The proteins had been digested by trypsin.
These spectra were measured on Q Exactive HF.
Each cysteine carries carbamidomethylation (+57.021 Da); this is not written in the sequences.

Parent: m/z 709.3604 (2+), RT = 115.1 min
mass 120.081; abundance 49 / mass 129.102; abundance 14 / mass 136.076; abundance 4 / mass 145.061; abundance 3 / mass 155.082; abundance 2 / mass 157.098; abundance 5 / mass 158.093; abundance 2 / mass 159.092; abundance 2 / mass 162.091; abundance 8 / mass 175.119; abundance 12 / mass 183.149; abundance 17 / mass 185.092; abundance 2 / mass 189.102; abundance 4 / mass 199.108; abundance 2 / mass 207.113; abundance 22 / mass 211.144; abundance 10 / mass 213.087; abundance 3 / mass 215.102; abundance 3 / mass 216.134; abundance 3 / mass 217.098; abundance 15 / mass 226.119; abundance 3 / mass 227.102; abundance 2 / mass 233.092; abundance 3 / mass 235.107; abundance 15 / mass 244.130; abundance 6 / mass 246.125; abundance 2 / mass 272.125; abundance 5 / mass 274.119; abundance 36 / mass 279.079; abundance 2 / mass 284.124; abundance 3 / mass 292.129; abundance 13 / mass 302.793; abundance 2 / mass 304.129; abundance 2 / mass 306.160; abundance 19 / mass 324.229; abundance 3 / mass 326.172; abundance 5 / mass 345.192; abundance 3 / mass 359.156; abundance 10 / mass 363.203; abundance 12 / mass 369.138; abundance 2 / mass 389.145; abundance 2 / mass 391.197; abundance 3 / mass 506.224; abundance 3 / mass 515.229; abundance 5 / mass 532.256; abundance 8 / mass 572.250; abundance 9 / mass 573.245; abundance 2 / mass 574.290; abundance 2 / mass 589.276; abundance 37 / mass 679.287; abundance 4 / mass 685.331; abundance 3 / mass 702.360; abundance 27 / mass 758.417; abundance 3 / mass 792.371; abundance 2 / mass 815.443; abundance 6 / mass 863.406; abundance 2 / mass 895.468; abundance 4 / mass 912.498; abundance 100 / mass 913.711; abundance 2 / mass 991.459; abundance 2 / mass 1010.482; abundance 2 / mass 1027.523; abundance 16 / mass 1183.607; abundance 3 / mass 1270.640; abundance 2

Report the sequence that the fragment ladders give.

The precursor, m/z 709.3604 with charge state 2+, has neutral mass 1416.706 Da.

y series, read from the C-terminus, beginning at water plus a proton (19.018):
y1 175.119: +156.101 = R
y2 306.160: +131.041 = M
y4 532.256: +226.096 = a gap consistent with E + P
y5 589.276: +57.020 = G
y6 702.360: +113.084 = L/I
y7 815.443: +113.083 = L/I
y8 912.498: +97.055 = P
y9 1027.523: +115.025 = D
y? 1183.607: +156.084 = a gap consistent with R, or G + V
y? 1270.640: +87.033 = S
End of the y ladder to MH+: 147.07 = F

Series: b; read from: N-terminus; start: a proton (1.007):
b2 235.107: +234.100 = a gap consistent with A + Y, or F + S, or H + P
b3 292.129: +57.022 = G
b4 391.197: +99.068 = V
b5 506.224: +115.027 = D

Reading, N- to C-terminus: FSGVDPLLG<226.096>MR (unresolved stretches are given as masses). Each L may be isoleucine.

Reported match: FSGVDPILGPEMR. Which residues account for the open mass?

- PE: calculated 226.095, observed 226.096
Total: 1416.707 Da calculated, 1416.706 Da from the precursor.

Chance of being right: 99%
Peaks accounted for: 120.08 is F immonium, 129.10 is int. GV-CO, 145.06 is int. SG, 155.08 is int. GP, 157.10 is int. GV, 158.09 is y1-NH3, 175.12 is y1, 183.15 is int. PI-CO, 185.09 is int. DP-CO, 199.11 is int. PE-CO, 207.11 is a2, 211.14 is int. PI, 213.09 is int. DP, 215.10 is int. VD, 217.10 is b2-H2O, 226.12 is int. SGV-H2O, 227.10 is int. PE, 235.11 is b2, 244.13 is int. SGV, 272.13 is int. GVD, 274.12 is b3-H2O, 284.12 is int. GPE, 292.13 is b3, 306.16 is y2, 324.23 is int. PIL, 326.17 is int. DPI, 359.16 is int. SGVD, 363.20 is a4, 391.20 is b4, 506.22 is b5, 515.23 is y4-NH3, 532.26 is y4, 572.25 is y5-NH3, 589.28 is y5, 685.33 is y6-NH3, 702.36 is y6, 815.44 is y7, 895.47 is y8-NH3, 912.50 is y8, 1027.52 is y9, 1183.61 is y11, 1270.64 is y12